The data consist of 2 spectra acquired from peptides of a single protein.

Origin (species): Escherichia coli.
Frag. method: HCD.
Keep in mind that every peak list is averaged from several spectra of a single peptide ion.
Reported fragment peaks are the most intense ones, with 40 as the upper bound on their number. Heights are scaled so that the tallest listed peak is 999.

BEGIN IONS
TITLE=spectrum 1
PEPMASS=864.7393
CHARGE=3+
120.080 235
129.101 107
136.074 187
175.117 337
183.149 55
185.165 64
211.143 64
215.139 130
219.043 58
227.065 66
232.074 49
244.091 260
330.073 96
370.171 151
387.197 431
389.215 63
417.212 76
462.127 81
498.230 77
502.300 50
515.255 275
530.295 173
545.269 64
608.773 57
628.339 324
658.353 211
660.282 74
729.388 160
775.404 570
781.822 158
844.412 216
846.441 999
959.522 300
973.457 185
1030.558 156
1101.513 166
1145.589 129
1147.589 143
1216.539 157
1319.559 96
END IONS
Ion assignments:
y1 175.117
y3 387.197
y4 515.255
y5 628.339
y6 775.404
y7 846.441
y8 959.522
y9 1030.558
y10 1145.589
b2 211.143
b5 530.295
b6 658.353
b7 729.388
b8 844.412
b9 973.457
b10 1101.513
b11 1216.539
b12 1319.559
y3-NH3 370.171
y4-NH3 498.230
a2 183.149
a5 502.300
DC internal 219.043
CQ internal 232.074
QD internal 244.091
FIQ internal 389.215
PYGV internal 417.212
DCQD internal 462.127
PYGVQ internal 545.269
F immonium 120.080
Y immonium 136.074
Match: LPYGVQADEQDCQDAIAFIQPDR (probable)

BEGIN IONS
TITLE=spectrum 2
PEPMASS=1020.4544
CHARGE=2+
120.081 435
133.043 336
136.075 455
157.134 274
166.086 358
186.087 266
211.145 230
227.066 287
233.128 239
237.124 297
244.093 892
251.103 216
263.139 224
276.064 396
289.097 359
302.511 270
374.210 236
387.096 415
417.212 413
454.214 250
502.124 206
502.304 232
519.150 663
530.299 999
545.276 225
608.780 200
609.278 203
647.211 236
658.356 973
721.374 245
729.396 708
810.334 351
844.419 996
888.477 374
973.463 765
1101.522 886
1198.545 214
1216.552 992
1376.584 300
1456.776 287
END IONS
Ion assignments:
y1 166.086
y2 237.124
b2 211.145
b3 374.210
b5 530.299
b6 658.356
b7 729.396
b8 844.419
b9 973.463
b10 1101.522
b11 1216.552
b12 1376.584
b11-H2O 1198.545
a5 502.304
QD internal 244.093
DC[Carbamidomethyl] internal 276.064
C[Carbamidomethyl]Q internal 289.097
PYGV internal 417.212
DC[Carbamidomethyl]QD internal 519.150
PYGVQ internal 545.276
F immonium 120.081
C(cam) immonium 133.043
Y immonium 136.075
Match: LPYGVQADEQDC[Carbamidomethyl]QDAIAF (confident)

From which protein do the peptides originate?
NH(3)-dependent NAD(+) synthetase (nadE, P18843).

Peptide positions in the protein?
LPYGVQADEQDCQDAIAF (83-100), LPYGVQADEQDCQDAIAFIQPDR (83-105).

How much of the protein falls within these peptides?
The coverage comes to 23 of 275 residues, or 8%.